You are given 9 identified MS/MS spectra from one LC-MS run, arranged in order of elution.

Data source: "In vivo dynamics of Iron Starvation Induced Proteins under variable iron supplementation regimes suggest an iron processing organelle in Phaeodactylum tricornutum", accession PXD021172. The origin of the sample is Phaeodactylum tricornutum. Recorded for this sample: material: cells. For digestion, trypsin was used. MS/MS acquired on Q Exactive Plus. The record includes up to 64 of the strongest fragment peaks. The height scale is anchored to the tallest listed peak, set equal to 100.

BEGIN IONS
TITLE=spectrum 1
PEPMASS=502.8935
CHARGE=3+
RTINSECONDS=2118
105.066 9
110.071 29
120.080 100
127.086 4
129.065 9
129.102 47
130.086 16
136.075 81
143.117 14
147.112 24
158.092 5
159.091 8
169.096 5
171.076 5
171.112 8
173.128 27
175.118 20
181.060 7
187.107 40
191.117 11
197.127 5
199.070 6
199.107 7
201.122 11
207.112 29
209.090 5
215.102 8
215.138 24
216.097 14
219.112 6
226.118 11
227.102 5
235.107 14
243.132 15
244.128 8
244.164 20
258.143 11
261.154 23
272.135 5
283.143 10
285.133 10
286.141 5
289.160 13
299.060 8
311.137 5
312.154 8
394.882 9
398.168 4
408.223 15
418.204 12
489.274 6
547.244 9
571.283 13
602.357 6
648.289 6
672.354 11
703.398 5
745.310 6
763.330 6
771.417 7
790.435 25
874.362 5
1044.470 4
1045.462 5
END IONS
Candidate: TNFHSDSFYFNK
Certainty: 90%
Fragment assignments: [(110.071, "imm(H)"), (120.080, "imm(F)"), (129.102, "y1-H2O"), (130.086, "y1-NH3"), (136.075, "imm(Y)"), (147.112, "y1"), (199.070, "b2-NH3"), (216.097, "b2"), (244.128, "y2-NH3"), (261.154, "y2"), (398.168, "SFY internal"), (408.223, "y3"), (571.283, "y4")]

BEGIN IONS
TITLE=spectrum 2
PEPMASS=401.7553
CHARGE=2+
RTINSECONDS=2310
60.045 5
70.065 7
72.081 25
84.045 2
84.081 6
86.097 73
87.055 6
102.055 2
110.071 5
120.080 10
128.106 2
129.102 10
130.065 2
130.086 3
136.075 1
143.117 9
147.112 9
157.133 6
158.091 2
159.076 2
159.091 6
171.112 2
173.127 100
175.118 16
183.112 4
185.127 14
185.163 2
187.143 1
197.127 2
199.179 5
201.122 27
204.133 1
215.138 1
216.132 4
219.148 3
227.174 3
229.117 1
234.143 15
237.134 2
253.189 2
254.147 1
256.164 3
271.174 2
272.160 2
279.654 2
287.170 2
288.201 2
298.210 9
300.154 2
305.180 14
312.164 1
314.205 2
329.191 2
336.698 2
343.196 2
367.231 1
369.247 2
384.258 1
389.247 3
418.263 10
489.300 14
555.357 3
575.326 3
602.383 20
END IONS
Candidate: SLLALASK
Certainty: 99%
Fragment assignments: [(60.045, "a1"), (84.081, "imm(K-NH3)"), (86.097, "imm(L/I)"), (129.102, "y1-H2O"), (130.086, "y1-NH3"), (147.112, "y1"), (157.133, "LA-CO internal"), (159.076, "AS internal"), (173.127, "a2"), (183.112, "b2-H2O"), (185.127, "LA internal"), (199.179, "LL-CO internal"), (201.122, "b2"), (216.132, "y2-H2O"), (227.174, "LL internal"), (234.143, "y2"), (254.147, "LAS-H2O internal"), (256.164, "ALA internal"), (272.160, "LAS internal"), (287.170, "y3-H2O"), (298.210, "LLA internal"), (305.180, "y3"), (314.205, "b3"), (343.196, "ALAS internal"), (367.231, "b4-H2O"), (369.247, "LALA internal"), (418.263, "y4"), (489.300, "y5"), (602.383, "y6")]

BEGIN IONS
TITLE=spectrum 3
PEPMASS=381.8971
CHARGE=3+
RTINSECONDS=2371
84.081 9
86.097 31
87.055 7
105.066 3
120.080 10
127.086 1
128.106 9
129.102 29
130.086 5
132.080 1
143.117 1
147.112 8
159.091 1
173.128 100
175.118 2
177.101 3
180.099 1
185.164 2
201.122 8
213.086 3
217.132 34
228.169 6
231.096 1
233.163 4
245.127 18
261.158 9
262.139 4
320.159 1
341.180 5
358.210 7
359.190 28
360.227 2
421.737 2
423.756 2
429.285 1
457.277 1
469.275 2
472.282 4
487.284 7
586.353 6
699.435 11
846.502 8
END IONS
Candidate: SIPFLVKPDK
Certainty: 99%
Fragment assignments: [(84.081, "imm(K-NH3)"), (86.097, "imm(L/I)"), (120.080, "imm(F)"), (129.102, "y1-H2O"), (130.086, "y1-NH3"), (147.112, "y1"), (173.128, "a2"), (180.099, "y3^2"), (201.122, "b2"), (213.086, "PD internal"), (217.132, "PF-CO internal"), (228.169, "VK internal"), (233.163, "FL-CO internal"), (245.127, "PF internal"), (261.158, "FL internal"), (262.139, "y2"), (341.180, "y3-H2O"), (358.210, "IPF internal"), (359.190, "y3"), (360.227, "FLV internal"), (423.756, "y7^2"), (457.277, "PFLV internal"), (469.275, "y4-H2O"), (472.282, "y8^2"), (487.284, "y4"), (586.353, "y5"), (699.435, "y6"), (846.502, "y7")]

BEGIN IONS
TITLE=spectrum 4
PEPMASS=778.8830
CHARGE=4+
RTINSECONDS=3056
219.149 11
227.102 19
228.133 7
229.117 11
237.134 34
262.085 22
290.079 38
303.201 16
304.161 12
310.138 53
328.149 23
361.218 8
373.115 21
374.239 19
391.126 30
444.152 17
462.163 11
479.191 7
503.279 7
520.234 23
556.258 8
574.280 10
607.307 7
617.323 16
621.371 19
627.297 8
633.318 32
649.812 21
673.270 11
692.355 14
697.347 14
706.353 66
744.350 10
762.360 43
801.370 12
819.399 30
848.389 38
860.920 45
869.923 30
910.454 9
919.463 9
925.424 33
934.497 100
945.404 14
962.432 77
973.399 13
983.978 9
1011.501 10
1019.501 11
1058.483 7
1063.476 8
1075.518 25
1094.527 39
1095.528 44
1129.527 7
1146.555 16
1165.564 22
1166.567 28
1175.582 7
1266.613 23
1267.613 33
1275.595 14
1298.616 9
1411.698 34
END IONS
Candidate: HVFC[Carbamidomethyl]EKPIATDLPETVEAINAC[Carbamidomethyl]NEAGVK
Certainty: 99%
Fragment assignments: [(227.102, "PE internal"), (228.133, "IN internal"), (229.117, "DL internal"), (237.134, "b2"), (303.201, "y3"), (310.138, "PET-H2O internal"), (328.149, "PET internal"), (374.239, "y4"), (503.279, "y5"), (556.258, "PETVE internal"), (617.323, "y6"), (627.297, "PETVEA internal"), (649.812, "b11^2"), (673.270, "b5"), (697.347, "b12-H2O^2"), (706.353, "b12^2"), (801.370, "b6"), (819.399, "b14^2"), (848.389, "y8"), (860.920, "b15-H2O^2"), (869.923, "b15^2"), (919.463, "b16^2"), (945.404, "y9-NH3"), (962.432, "y9"), (983.978, "b17^2"), (1011.501, "b8"), (1019.501, "b18^2"), (1058.483, "y10-NH3"), (1075.518, "y10"), (1129.527, "y11-NH3"), (1146.555, "y11"), (1166.567, "b10-NH3"), (1275.595, "y12"), (1298.616, "b11"), (1411.698, "b12")]
Likely co-fragmented peptide: C[Carbamidomethyl]ETAC[Carbamidomethyl]PTDFLSVR, 2+, precursor 778.35. Ions: b2 290.079, y3 361.218, b3 391.126, b4 462.163, y5 621.371, y8 934.497, y9 1094.527, y10 1165.564, y11 1266.613

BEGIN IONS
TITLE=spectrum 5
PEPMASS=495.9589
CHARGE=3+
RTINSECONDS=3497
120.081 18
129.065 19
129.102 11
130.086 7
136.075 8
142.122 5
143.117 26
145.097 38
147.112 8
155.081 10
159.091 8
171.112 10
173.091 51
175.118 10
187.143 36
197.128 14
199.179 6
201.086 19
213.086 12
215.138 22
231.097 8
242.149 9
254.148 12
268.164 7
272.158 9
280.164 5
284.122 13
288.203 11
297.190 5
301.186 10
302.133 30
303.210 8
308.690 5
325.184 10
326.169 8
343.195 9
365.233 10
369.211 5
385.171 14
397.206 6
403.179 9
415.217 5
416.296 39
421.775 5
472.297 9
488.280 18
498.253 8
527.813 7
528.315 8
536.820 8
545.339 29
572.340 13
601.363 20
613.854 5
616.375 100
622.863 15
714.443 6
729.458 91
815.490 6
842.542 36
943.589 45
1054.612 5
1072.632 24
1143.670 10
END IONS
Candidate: AGLTAETLLAELRK
Certainty: 99%
Fragment assignments: [(129.065, "b2"), (129.102, "y1-H2O"), (130.086, "y1-NH3"), (143.117, "GL-CO internal"), (145.097, "TA-CO internal"), (147.112, "y1"), (155.081, "TA-H2O internal"), (171.112, "GL internal"), (173.091, "TA internal"), (187.143, "LT-CO internal"), (197.128, "LT-H2O internal"), (201.086, "AE internal"), (213.086, "ET-H2O internal"), (215.138, "LT internal"), (231.097, "ET internal"), (242.149, "b3"), (254.148, "GLT-H2O internal"), (272.158, "GLT internal"), (284.122, "TAE-H2O internal"), (302.133, "TAE internal"), (303.210, "y2"), (308.690, "y5^2"), (325.184, "b4-H2O"), (343.195, "b4"), (365.233, "y6^2"), (403.179, "TAET internal"), (415.217, "LTAE internal"), (416.296, "y3"), (421.775, "y7^2"), (472.297, "y8^2"), (527.813, "y9-H2O^2"), (528.315, "y4-NH3"), (536.820, "y9^2"), (545.339, "y4"), (572.340, "y10^2"), (613.854, "y11-H2O^2"), (616.375, "y5"), (622.863, "y11^2"), (729.458, "y6"), (842.542, "y7"), (943.589, "y8"), (1054.612, "y9-H2O"), (1072.632, "y9"), (1143.670, "y10")]

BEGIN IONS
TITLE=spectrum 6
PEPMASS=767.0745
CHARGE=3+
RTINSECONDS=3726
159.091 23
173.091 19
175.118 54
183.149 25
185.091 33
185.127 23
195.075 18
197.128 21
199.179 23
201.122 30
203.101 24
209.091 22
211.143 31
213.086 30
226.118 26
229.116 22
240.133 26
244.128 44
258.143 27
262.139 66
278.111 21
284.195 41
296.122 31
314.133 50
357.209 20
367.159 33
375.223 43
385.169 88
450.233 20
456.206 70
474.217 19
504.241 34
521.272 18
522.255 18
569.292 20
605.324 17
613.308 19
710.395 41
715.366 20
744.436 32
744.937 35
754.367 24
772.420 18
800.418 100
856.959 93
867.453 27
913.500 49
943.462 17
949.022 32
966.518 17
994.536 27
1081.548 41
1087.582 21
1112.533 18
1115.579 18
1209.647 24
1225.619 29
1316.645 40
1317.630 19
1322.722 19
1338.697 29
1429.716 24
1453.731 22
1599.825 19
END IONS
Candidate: ETTAAILGLINDEREGQIIDK
Certainty: 90%
Fragment assignments: [(173.091, "TA internal"), (185.127, "AI internal"), (201.122, "ID-CO internal"), (203.101, "a2"), (213.086, "b2-H2O"), (229.116, "ID internal"), (244.128, "y2-H2O"), (262.139, "y2"), (284.195, "ILG internal"), (314.133, "b3-H2O"), (357.209, "y3-H2O"), (375.223, "y3"), (385.169, "b4-H2O"), (456.206, "b5-H2O"), (474.217, "b5"), (569.292, "b6-H2O"), (715.366, "y12^2"), (800.418, "y14^2"), (856.959, "y15^2"), (913.500, "y16^2"), (949.022, "y17^2"), (1316.645, "y11"), (1429.716, "y12"), (1599.825, "y14")]

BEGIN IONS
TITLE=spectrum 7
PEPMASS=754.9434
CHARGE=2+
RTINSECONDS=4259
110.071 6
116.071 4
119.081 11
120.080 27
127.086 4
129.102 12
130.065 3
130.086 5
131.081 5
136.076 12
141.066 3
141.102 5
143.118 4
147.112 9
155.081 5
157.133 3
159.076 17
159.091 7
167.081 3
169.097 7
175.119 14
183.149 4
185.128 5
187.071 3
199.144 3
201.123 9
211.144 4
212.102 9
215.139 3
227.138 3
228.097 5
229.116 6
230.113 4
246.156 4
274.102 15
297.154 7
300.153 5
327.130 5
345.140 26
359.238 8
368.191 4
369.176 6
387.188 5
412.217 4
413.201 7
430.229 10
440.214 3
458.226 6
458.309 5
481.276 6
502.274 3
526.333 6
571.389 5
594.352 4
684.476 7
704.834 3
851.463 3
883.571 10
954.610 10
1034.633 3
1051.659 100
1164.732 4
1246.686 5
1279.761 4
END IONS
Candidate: ASADLPAQALLVLAR
Certainty: 99%
Fragment assignments: [(131.081, "a2"), (141.066, "b2-H2O"), (141.102, "PA-CO internal"), (157.133, "AL-CO internal"), (159.076, "b2"), (169.097, "PA internal"), (175.119, "y1"), (183.149, "LP-CO internal"), (185.128, "AL internal"), (187.071, "AD internal"), (201.123, "DL-CO internal"), (211.144, "LP internal"), (212.102, "b3-H2O"), (229.116, "DL internal"), (230.113, "b3"), (246.156, "y2"), (274.102, "SAD internal"), (297.154, "PAQ internal"), (300.153, "ADL internal"), (327.130, "b4-H2O"), (345.140, "b4"), (359.238, "y3"), (368.191, "PAQA internal"), (387.188, "SADL internal"), (430.229, "a5"), (440.214, "b5-H2O"), (458.226, "b5"), (458.309, "y4"), (481.276, "PAQAL internal"), (526.333, "y10^2"), (571.389, "y5"), (684.476, "y6"), (883.571, "y8"), (954.610, "y9"), (1034.633, "y10-NH3"), (1051.659, "y10"), (1279.761, "y12")]

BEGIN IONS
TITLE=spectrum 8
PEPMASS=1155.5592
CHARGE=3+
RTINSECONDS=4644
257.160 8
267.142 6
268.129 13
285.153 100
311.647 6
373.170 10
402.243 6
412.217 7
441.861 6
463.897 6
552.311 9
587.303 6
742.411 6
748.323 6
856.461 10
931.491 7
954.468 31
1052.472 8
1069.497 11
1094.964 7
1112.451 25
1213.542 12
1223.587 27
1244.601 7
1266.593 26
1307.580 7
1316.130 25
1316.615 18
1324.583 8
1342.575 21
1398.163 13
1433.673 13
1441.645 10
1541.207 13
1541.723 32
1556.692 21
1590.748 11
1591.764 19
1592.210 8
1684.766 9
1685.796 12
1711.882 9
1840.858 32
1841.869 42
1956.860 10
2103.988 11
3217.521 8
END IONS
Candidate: NAVVTDAYVSGATIFDGVKDVEGSDWSETYLR
Certainty: 90%
Fragment assignments: [(257.160, "a3"), (267.142, "b3-H2O"), (268.129, "b3-NH3"), (285.153, "b3"), (373.170, "VEGS internal"), (552.311, "y4"), (954.468, "y7"), (1052.472, "y8-NH3"), (1069.497, "y8"), (1213.542, "y10"), (1266.593, "y23^2"), (1316.130, "y24^2"), (1324.583, "y11-H2O"), (1342.575, "y11"), (1441.645, "y12"), (1541.207, "y28^2"), (1556.692, "y13"), (1590.748, "y29^2"), (1684.766, "y14"), (1840.858, "y16"), (1841.869, "y16 13C")]

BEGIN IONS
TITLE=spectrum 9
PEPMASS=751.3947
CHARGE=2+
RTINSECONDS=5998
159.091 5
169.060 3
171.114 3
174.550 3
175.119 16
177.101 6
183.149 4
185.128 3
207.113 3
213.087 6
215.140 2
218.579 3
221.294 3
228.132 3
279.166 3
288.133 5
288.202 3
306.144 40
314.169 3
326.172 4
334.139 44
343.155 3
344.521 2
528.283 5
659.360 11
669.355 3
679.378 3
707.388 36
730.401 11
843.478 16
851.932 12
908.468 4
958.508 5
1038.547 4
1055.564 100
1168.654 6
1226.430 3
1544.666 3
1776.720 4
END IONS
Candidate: [Acetyl]-SGFLPDLANWALR
Certainty: 99%
Fragment assignments: [(159.091, "imm(W)"), (169.060, "b2-H2O"), (175.119, "y1"), (185.128, "LA internal"), (213.087, "PD internal"), (288.202, "y2"), (306.144, "a3"), (326.172, "LPD internal"), (334.139, "b3"), (528.283, "y9^2"), (659.360, "y5"), (730.401, "y6"), (843.478, "y7"), (958.508, "y8"), (1038.547, "y9-NH3"), (1055.564, "y9"), (1168.654, "y10")]